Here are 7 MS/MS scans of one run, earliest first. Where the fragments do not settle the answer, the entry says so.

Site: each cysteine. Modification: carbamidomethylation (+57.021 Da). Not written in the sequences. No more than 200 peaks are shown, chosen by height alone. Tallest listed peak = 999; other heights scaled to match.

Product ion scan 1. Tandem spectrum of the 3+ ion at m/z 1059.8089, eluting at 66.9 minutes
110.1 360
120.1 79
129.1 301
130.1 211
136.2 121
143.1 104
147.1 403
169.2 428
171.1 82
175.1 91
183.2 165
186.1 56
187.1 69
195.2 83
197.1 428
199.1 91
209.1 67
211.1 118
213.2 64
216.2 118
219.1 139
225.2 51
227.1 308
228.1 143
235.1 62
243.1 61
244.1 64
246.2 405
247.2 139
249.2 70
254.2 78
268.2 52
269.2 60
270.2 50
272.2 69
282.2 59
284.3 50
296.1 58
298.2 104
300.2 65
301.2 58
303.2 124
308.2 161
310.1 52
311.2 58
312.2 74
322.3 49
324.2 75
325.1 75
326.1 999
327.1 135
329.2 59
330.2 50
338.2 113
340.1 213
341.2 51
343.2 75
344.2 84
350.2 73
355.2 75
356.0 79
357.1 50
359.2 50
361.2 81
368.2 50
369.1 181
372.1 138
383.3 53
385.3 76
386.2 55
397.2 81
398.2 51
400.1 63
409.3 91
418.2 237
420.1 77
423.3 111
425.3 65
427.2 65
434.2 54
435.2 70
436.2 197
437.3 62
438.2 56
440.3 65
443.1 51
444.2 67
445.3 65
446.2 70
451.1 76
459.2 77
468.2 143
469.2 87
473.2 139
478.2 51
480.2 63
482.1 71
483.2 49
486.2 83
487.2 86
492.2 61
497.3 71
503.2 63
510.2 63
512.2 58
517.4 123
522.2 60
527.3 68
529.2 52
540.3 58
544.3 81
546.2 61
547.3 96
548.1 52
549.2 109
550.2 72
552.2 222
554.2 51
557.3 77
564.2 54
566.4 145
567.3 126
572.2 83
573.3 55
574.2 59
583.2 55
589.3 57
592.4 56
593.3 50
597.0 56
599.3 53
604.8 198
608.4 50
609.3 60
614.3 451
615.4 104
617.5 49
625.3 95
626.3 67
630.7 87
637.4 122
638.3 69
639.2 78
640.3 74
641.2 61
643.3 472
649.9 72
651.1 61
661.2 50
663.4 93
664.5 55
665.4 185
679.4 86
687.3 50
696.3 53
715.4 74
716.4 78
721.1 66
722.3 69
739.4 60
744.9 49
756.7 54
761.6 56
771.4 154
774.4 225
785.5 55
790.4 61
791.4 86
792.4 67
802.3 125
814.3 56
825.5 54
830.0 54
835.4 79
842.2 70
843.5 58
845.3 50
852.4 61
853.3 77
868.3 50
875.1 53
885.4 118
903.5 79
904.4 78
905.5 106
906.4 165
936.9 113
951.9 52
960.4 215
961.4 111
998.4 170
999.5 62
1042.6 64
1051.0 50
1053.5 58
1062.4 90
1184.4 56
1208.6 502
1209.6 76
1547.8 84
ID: CM[Oxidation]QMAMHGVDTPIDYLNSHGTSTPVGDVK (0.90) or CMQM[Oxidation]AMHGVDTPIDYLNSHGTSTPVGDVK (0.05)
Fragment matches (best match):
  147.1 y1+
  246.2 y2+
  361.2 y3+
  418.2 y4+
  517.4 y5+
  614.3 y6+
  715.4 y7+
  903.5 y9+
  960.4 y10+
  436.2 b3+
  906.4 b7+
  1062.4 b9+
  129.1 y1-H2O+
  343.2 y3-H2O+
  344.2 y3-NH3+
  400.1 y4-H2O+
  885.4 y9-H2O+
  549.2 b4-H2O+
  308.2 b2+ or y6++
  802.3 b14++ or y8+
  110.1 imm H
  136.2 imm Y
  437.3 b3+ 13C
  615.4 y6+ 13C
  961.4 y10+ 13C

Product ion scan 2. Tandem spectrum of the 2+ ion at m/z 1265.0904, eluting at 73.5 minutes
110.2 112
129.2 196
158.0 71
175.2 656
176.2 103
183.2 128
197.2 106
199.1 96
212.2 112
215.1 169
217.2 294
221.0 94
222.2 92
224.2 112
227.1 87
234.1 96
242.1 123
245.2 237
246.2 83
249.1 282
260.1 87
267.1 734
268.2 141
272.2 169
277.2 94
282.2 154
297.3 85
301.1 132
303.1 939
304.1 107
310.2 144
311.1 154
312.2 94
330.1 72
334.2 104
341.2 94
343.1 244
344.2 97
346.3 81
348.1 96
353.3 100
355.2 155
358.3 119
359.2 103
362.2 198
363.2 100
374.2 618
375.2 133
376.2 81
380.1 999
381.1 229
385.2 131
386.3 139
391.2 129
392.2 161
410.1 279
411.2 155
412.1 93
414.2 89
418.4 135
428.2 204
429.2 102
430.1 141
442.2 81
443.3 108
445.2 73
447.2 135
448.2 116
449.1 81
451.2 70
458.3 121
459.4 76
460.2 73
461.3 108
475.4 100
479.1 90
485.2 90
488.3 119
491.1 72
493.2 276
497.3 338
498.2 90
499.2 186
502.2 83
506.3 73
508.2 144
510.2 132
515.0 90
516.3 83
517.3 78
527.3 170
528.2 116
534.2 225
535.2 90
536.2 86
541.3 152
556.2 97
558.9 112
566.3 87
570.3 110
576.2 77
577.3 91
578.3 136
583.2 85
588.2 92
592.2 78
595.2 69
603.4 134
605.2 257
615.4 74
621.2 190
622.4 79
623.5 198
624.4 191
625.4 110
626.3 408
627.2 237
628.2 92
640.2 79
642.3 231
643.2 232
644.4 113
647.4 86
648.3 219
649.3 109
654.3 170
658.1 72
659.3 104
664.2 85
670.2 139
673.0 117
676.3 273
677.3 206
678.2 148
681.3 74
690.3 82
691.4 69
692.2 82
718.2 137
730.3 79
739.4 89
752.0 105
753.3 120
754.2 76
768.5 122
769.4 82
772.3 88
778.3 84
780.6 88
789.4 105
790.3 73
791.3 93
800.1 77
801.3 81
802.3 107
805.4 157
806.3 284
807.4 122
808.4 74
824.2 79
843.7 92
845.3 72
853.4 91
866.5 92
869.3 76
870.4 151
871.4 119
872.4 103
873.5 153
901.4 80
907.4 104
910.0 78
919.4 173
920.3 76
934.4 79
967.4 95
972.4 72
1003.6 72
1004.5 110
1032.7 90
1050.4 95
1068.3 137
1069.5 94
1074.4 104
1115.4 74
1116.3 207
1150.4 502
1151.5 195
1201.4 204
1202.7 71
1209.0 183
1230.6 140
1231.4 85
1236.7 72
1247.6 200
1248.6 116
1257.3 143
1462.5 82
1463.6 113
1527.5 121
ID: LTIPFECAAPDVDETPM[Oxidation]PGEAPR (0.90)
Fragment matches:
  175.2 y1+
  272.2 y2+
  343.1 y3+
  626.3 y6+
  870.4 y8+
  215.1 b2+
  1003.6 b9+
  158.0 y1-NH3+
  197.2 b2-H2O+
  310.2 b3-H2O+

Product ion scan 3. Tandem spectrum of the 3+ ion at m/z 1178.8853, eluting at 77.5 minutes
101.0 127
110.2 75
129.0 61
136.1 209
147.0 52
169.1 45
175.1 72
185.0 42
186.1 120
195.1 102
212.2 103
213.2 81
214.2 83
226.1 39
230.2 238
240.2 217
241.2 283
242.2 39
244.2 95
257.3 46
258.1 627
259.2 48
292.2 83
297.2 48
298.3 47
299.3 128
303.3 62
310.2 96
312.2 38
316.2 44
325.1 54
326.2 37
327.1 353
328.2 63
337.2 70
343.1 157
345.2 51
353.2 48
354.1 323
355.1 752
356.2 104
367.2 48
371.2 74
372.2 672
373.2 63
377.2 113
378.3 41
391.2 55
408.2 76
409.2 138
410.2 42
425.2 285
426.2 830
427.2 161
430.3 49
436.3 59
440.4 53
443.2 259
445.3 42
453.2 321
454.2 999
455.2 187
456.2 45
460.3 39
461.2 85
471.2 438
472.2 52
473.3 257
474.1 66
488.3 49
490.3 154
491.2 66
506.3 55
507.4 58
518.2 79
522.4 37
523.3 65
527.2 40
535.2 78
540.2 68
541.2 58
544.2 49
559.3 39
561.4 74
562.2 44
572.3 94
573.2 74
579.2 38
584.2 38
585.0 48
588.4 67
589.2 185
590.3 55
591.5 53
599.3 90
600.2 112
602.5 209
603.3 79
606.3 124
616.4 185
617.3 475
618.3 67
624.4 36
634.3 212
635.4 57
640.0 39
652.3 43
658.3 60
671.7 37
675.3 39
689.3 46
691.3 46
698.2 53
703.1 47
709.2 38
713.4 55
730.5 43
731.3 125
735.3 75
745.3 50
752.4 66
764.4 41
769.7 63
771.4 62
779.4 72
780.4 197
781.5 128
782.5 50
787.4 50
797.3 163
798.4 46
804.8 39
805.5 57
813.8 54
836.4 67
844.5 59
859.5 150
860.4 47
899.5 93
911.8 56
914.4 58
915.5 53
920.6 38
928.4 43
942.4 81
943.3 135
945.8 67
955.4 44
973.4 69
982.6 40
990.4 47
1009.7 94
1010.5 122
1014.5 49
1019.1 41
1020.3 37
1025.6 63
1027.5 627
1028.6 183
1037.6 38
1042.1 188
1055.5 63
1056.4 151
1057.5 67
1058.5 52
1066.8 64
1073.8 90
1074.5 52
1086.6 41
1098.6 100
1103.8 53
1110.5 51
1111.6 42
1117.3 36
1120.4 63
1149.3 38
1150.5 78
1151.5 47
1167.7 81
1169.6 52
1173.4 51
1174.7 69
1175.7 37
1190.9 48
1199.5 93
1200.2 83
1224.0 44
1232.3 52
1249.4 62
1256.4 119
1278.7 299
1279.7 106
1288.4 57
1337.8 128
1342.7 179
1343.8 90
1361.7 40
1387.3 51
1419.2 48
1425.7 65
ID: QENVYYYITTLNENYHM[Oxidation]PAM[Oxidation]PAGAEEGIRK (0.90)
Fragment matches:
  303.3 y2+
  473.3 y4+
  602.5 y5+
  731.3 y6+
  859.5 y8+
  1027.5 y10+
  1342.7 y13+
  258.1 b2+
  372.2 b3+
  471.2 b4+
  634.3 b5+
  797.3 b6+
  1010.5 y10-NH3+
  240.2 b2-H2O+
  241.2 b2-NH3+
  354.1 b3-H2O+
  355.1 b3-NH3+
  453.2 b4-H2O+
  454.2 b4-NH3+
  617.3 b5-NH3+
  780.4 b6-NH3+
  942.4 b7-H2O+
  101.0 a1+
  230.2 a2+
  606.3 a5+
  110.2 imm H
  136.1 imm Y
  356.2 b3-NH3+ 13C
  373.2 b3+ 13C
  455.2 b4-NH3+ 13C
  472.2 b4+ 13C
  474.1 y4+ 13C
  603.3 y5+ 13C
  618.3 b5-NH3+ 13C
  635.4 b5+ 13C
  781.5 b6-NH3+ 13C
  798.4 b6+ 13C
  860.4 y8+ 13C
  1028.6 y10+ 13C
  1343.8 y13+ 13C

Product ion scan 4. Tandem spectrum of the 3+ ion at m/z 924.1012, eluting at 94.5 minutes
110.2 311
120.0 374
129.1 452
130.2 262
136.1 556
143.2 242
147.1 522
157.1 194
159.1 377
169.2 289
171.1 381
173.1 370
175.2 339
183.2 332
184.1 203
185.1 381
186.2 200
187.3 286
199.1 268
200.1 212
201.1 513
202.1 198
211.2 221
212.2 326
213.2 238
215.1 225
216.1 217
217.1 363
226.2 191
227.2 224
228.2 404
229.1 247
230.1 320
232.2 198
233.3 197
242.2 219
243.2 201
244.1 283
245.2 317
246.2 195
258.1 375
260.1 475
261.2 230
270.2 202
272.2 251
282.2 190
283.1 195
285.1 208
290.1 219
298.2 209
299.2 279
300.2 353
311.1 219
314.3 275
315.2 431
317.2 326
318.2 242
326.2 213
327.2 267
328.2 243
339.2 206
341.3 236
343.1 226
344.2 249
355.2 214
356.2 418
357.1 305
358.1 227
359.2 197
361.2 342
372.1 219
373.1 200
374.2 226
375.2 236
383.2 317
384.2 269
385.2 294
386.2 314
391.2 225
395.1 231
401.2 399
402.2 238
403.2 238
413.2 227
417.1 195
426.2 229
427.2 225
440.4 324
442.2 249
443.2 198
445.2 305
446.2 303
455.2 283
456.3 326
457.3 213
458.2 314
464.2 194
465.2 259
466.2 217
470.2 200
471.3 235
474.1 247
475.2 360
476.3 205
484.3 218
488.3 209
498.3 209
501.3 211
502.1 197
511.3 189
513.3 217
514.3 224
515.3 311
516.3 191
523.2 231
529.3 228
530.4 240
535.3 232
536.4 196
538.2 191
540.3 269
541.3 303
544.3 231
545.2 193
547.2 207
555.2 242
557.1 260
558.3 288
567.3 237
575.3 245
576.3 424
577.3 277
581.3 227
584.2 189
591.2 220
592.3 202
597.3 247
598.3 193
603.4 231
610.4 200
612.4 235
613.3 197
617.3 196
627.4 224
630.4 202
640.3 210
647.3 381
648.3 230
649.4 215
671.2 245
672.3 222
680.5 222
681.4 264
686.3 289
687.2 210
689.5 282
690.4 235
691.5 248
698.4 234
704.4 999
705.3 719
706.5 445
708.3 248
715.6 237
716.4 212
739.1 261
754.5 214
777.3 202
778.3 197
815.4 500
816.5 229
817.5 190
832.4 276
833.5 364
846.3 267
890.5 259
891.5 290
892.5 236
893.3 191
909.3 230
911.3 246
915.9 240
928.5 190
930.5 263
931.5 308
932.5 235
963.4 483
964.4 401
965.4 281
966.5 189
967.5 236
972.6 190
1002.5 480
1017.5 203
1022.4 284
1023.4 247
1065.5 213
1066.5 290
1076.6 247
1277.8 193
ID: WMM[Oxidation]DQSNIGSGATVAELMQGATNTLK (0.55) or WM[Oxidation]MDQSNIGSGATVAELMQGATNTLK (0.45)
Fragment matches (best match):
  147.1 y1+
  260.1 y2+
  361.2 y3+
  475.2 y4+
  576.3 y5+
  647.3 y6+
  704.4 y7+
  832.4 y8+
  963.4 y9+
  1076.6 y10+
  846.3 y17++
  931.5 y19++
  909.3 b7+
  1022.4 b8+
  698.4 b13++
  558.3 y5-H2O+
  686.3 y7-H2O+
  159.1 imm W

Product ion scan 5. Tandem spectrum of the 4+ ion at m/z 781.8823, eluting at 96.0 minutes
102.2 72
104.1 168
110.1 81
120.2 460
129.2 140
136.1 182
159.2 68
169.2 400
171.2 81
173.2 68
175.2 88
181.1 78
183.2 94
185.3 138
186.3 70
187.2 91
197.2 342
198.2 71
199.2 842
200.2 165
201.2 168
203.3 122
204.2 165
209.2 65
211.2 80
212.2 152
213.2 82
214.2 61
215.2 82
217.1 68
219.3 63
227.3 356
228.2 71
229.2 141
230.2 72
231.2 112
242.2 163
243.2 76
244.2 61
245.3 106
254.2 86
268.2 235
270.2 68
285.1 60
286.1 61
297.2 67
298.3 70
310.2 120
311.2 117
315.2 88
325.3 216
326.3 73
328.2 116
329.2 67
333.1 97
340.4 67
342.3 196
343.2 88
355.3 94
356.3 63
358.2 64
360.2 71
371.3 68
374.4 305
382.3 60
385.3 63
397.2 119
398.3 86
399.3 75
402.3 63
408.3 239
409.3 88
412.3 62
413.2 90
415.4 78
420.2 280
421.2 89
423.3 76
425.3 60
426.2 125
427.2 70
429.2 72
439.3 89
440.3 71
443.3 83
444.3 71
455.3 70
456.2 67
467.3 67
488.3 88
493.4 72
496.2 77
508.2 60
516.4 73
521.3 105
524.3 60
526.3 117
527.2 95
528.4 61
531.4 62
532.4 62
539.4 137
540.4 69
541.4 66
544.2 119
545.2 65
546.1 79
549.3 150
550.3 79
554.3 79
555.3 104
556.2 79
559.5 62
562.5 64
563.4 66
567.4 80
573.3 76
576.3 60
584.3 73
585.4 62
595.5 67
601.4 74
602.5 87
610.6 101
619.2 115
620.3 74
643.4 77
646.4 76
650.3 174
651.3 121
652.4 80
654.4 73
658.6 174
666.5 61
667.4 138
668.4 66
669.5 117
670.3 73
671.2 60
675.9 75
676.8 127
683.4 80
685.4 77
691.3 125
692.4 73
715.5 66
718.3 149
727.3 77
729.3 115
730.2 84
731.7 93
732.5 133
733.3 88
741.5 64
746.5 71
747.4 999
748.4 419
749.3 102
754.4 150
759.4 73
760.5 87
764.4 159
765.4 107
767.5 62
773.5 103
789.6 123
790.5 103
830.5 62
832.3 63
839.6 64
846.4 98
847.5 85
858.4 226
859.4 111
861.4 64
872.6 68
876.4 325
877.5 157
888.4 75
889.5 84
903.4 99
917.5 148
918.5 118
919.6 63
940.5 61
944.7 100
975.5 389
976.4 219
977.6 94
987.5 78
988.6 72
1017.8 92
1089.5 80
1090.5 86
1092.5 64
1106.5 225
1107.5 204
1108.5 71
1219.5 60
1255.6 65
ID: LIDYGFHAPTMSFPVAGTLMVEPTESEGK (0.99)
Fragment matches:
  204.2 y2+
  333.1 y3+
  420.2 y4+
  549.3 y5+
  650.3 y6+
  747.4 y7+
  374.4 y7++
  876.4 y8+
  975.5 y9+
  1106.5 y10+
  1219.5 y11+
  227.3 b2+
  342.3 b3+
  846.4 b7+
  917.5 b8+
  667.4 b12++
  789.6 b14++
  187.2 y2-NH3+
  315.2 y3-H2O+
  729.3 y7-H2O+
  858.4 y8-H2O+
  1089.5 y10-NH3+
  199.2 a2+
  889.5 a8+
  104.1 imm M
  110.1 imm H
  120.2 imm F
  136.1 imm Y
  421.2 y4+ 13C
  748.4 y7+ 13C
  877.5 y8+ 13C
  976.4 y9+ 13C

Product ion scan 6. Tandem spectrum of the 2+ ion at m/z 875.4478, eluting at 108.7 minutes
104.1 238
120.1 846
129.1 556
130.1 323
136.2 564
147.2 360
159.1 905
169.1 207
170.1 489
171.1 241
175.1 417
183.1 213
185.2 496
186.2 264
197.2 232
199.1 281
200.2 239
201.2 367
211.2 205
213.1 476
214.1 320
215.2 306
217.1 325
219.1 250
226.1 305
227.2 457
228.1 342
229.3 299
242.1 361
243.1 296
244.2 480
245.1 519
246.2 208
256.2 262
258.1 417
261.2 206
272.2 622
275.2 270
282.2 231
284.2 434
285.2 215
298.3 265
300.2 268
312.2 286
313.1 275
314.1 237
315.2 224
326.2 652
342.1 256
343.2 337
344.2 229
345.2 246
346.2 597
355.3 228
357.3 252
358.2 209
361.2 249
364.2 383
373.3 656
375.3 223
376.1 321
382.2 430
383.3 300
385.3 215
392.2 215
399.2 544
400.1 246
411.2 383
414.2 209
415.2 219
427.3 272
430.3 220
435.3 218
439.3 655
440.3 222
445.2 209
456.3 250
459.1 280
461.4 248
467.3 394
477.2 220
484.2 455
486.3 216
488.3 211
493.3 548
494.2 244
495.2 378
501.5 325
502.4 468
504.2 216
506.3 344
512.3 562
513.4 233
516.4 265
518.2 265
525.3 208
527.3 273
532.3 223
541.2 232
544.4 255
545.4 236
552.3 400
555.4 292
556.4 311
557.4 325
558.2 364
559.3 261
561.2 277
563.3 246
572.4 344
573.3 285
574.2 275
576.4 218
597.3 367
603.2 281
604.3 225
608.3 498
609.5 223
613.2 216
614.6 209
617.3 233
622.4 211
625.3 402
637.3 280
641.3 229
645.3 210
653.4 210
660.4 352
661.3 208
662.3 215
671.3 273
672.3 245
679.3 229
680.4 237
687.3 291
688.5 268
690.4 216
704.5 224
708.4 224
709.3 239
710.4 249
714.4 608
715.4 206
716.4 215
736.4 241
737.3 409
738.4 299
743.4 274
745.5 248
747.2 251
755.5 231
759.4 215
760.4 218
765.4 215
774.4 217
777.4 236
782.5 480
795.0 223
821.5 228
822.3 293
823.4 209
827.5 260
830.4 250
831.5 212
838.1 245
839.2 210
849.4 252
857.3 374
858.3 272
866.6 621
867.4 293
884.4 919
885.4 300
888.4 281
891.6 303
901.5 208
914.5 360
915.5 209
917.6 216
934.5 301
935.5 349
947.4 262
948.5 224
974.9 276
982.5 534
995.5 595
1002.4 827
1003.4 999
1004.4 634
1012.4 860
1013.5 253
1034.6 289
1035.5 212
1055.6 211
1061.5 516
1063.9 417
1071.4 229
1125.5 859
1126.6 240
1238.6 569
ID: WPDILLQFEDFAQK (0.99)
Fragment matches:
  147.2 y1+
  275.2 y2+
  346.2 y3+
  493.3 y4+
  608.3 y5+
  737.3 y6+
  884.4 y7+
  1012.4 y8+
  1125.5 y9+
  1238.6 y10+
  782.5 y13++
  284.2 b2+
  399.2 b3+
  512.3 b4+
  625.3 b5+
  738.4 b6+
  129.1 y1-H2O+
  849.4 b7-NH3+
  256.2 a2+
  710.4 a6+
  866.6 precursor-H2O++
  120.1 imm F
  513.4 b4+ 13C
  885.4 y7+ 13C
  1126.6 y9+ 13C

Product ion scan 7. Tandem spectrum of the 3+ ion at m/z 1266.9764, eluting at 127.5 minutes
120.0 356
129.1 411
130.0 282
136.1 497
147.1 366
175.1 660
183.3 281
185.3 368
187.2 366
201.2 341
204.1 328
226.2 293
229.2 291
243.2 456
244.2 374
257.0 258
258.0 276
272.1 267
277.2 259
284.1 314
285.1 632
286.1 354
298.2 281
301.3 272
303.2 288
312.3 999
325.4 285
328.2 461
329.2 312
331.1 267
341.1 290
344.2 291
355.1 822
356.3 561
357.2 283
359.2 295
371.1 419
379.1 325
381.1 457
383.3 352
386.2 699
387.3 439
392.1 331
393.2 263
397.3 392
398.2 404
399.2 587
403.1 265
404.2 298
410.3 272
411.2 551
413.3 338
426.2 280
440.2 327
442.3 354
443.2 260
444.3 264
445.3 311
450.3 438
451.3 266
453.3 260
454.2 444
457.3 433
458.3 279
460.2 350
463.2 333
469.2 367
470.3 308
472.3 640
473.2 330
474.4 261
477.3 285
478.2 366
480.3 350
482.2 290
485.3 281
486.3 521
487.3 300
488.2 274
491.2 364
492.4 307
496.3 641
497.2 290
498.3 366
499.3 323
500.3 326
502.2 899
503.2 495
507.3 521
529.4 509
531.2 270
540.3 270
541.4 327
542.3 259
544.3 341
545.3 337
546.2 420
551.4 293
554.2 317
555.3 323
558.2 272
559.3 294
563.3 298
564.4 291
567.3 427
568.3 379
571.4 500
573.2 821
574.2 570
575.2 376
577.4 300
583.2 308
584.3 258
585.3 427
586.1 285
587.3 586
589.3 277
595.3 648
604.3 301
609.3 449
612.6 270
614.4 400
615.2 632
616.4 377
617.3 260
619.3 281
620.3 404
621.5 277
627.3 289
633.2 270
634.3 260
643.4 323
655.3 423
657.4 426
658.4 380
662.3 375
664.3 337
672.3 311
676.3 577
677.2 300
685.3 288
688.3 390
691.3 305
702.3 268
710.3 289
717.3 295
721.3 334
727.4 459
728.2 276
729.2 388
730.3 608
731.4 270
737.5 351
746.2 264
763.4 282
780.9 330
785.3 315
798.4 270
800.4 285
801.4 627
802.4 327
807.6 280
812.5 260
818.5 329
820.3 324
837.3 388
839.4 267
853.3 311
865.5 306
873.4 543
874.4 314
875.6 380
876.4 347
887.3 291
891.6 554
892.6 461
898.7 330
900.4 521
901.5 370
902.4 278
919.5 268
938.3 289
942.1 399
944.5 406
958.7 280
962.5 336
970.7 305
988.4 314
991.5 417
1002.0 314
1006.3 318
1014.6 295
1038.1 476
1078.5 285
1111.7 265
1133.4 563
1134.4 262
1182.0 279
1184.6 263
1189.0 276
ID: QQEALGM[Oxidation]VETKGLTAAIEAADAM[Oxidation]VKSANVMLVGYEK (0.30) or QQEALGM[Oxidation]VETKGLTAAIEAADAMVKSANVM[Oxidation]LVGYEK (0.25) or anything else (0.45)
Fragment matches (best match):
  147.1 y1+
  496.3 y4+
  595.3 y5+
  839.4 y7+
  938.3 y8+
  1078.5 y20++
  257.0 b2+
  386.2 b3+
  457.3 b4+
  627.3 b6+
  873.4 b8+
  229.2 a2+ or b4++
  136.1 imm Y
  497.2 y4+ 13C
  874.4 b8+ 13C

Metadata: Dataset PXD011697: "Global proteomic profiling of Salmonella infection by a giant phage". The sample originates from Salmonella phage SPN3US. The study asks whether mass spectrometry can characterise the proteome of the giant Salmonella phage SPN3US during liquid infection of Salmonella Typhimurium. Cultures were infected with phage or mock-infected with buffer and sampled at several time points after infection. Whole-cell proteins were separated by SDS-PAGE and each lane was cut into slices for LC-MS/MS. The sample: material: cells; medium: M9CA medium with glucose. Cleaved with trypsin. For these measurements the instrument was Orbitrap Fusion Lumos. Low-resolution MS/MS; allow 0.5 m/z on fragment masses.